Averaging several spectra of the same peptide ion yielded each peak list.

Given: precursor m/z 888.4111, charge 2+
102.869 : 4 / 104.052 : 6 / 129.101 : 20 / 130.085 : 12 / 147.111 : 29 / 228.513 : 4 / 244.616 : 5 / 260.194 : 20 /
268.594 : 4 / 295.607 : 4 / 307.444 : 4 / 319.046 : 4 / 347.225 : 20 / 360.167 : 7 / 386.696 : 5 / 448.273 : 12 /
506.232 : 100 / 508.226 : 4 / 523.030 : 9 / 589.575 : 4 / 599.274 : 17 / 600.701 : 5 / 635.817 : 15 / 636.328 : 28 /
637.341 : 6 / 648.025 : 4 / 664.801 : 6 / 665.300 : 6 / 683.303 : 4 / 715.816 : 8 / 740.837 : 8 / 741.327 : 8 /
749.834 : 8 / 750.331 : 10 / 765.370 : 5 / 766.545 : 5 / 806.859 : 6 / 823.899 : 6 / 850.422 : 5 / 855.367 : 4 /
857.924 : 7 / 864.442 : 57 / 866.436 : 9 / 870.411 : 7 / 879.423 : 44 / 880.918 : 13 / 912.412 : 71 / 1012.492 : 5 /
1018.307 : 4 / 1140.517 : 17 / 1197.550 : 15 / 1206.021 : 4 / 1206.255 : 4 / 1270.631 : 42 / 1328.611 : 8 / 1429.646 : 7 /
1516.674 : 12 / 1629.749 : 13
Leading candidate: SSISC(cam)TM(ox)NESKSTSLK
Probability correct: 90%
Not ruled out: -
PTMs: carbamidomethylation on C5 and oxidation on M7
Formula: C69H122N20O30S2
Calculated monoisotopic mass: 1774.8077 Da
Intensity explained: 32%
Cleavages seen: 5 of 15
Species: Mus musculus
Order not fixed by the main ion series: S1-T6, M7-S12
What each peak is:
147.111 y1
260.194 y2
347.225 y3
448.273 y4
1140.517 y10
664.801 b12++
1429.646 b13
1516.674 b14
1629.749 b15
129.101 y1-H2O
130.085 y1-NH3
749.834 b14-H2O++
750.331 b14-NH3++
806.859 b15-NH3++
879.423 prec-H2O++
104.052 imm M
665.300 b12++ isotope

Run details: The analysed material came from Mus musculus. Spectra were acquired by HCD fragmentation.